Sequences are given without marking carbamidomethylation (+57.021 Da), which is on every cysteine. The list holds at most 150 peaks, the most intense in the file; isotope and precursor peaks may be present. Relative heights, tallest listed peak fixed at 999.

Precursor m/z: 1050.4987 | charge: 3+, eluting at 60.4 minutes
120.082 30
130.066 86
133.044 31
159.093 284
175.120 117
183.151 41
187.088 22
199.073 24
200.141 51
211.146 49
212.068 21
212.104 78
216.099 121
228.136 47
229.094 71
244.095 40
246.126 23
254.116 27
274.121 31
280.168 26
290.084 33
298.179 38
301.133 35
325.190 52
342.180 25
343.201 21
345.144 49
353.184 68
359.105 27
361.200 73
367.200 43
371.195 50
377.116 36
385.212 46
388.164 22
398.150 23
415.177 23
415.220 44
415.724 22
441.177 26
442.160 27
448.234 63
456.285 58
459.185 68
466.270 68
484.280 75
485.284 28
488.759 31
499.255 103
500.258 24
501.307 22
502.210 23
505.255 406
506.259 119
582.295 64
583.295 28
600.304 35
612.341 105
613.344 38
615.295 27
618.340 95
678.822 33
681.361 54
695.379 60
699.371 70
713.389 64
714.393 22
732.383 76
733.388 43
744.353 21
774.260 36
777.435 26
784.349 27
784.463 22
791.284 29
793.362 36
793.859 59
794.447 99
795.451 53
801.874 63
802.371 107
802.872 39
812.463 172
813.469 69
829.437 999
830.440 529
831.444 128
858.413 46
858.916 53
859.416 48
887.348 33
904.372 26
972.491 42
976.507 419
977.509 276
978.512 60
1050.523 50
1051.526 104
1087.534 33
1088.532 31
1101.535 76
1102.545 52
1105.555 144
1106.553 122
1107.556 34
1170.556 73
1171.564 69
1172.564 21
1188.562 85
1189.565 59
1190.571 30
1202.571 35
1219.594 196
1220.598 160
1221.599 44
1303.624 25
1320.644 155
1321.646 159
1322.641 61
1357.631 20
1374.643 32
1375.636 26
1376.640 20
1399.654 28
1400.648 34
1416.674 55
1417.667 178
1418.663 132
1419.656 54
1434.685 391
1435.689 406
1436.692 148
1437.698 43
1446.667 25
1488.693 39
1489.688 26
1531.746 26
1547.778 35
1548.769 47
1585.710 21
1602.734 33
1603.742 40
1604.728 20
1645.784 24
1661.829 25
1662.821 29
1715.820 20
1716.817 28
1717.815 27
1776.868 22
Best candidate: LPSSVQTVCESWNNINTNEFPNIGSWR
Confidence: very high
Molecular formula: C137H205N39O45S; Monoisotopic mass: 3148.4672 Da; Bond coverage: 25 of 26; Peptide ends: one end was not made by the enzyme; Residues whose order the peaks leave open: L1-P2
Peak assignments:
| m/z | ion |
|---|---|
| 120.082 | immonium F |
| 133.044 | immonium C(cam) |
| 159.093 | immonium W |
| 175.120 | y1 |
| 183.151 | a2 |
| 200.141 | VQ-CO internal |
| 211.146 | b2 |
| 212.104 | PN internal |
| 216.099 | NT internal |
| 228.136 | VQ internal |
| 229.094 | NN internal |
| 244.095 | NE internal |
| 246.126 | SW-CO internal |
| 274.121 | SW internal |
| 280.168 | b3-H2O |
| 290.084 | CE internal |
| 298.179 | b3 |
| 301.133 | WN internal |
| 325.190 | PNI internal |
| 342.180 | NNI internal |
| 345.144 | TNE internal |
| 359.105 | CES-H2O internal |
| 361.200 | y2 |
| 367.200 | b4-H2O |
| 371.195 | PSSV internal |
| 377.116 | CES internal |
| 385.212 | b4 |
| 388.164 | SWN internal |
| 415.177 | WNN internal |
| 415.220 | y7 2+ |
| 415.724 | y7 2+ isotope |
| 448.234 | y3 |
| 456.285 | a5 |
| 459.185 | NTNE internal |
| 466.270 | b5-H2O |
| 484.280 | b5 |
| 485.284 | b5 isotope |
| 488.759 | y8 2+ |
| 499.255 | PSSVQ internal |
| 500.258 | PSSVQ internal isotope |
| 502.210 | SWNN internal |
| 505.255 | y4 |
| 506.259 | y4 isotope |
| 600.304 | PSSVQT internal |
| 612.341 | b6 |
| 613.344 | b6 isotope |
| 618.340 | y5 |
| 695.379 | b7-H2O |
| 713.389 | b7 |
| 714.393 | b7 isotope |
| 732.383 | y6 |
| 733.388 | y6 isotope |
| 784.463 | a8 |
| 794.447 | b8-H2O |
| 795.451 | b8-H2O isotope |
| 812.463 | b8 |
| 813.469 | b8 isotope |
| 829.437 | y7 |
| 830.440 | y7 isotope |
| 831.444 | y7 2nd isotope |
| 972.491 | b9 |
| 976.507 | y8 |
| 977.509 | y8 isotope |
| 978.512 | y8 2nd isotope |
| 1087.534 | y9-H2O |
| 1088.532 | y9-H2O isotope |
| 1101.535 | b10 |
| 1102.545 | b10 isotope |
| 1105.555 | y9 |
| 1106.553 | y9 isotope |
| 1107.556 | y9 2nd isotope |
| 1170.556 | b11-H2O |
| 1171.564 | b11-H2O isotope |
| 1172.564 | b11-H2O 2nd isotope |
| 1188.562 | b11 |
| 1189.565 | b11 isotope |
| 1190.571 | b11 2nd isotope |
| 1202.571 | y10-NH3 |
| 1219.594 | y10 |
| 1220.598 | y10 isotope |
| 1221.599 | y10 2nd isotope |
| 1303.624 | y11-NH3 |
| 1320.644 | y11 |
| 1321.646 | y11 isotope |
| 1322.641 | y11 2nd isotope |
| 1357.631 | b12-NH3 |
| 1374.643 | b12 |
| 1375.636 | b12 isotope |
| 1376.640 | b12 2nd isotope |
| 1416.674 | y12-H2O |
| 1417.667 | y12-NH3 |
| 1418.663 | y12-NH3 isotope |
| 1419.656 | y12-NH3 2nd isotope |
| 1434.685 | y12 |
| 1435.689 | y12 isotope |
| 1436.692 | y12 2nd isotope |
| 1437.698 | y12 3rd isotope |
| 1488.693 | b13 |
| 1489.688 | b13 isotope |
| 1547.778 | y13 |
| 1548.769 | y13 isotope |
| 1585.710 | b14-NH3 |
| 1602.734 | b14 |
| 1603.742 | b14 isotope |
| 1661.829 | y14 |
| 1662.821 | y14 isotope |
| 1715.820 | b15 |
| 1716.817 | b15 isotope |
| 1717.815 | b15 2nd isotope |

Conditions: The digesting enzyme was trypsin. The mass spectrometer used was Orbitrap Exploris 480, with HCD as the fragmentation method.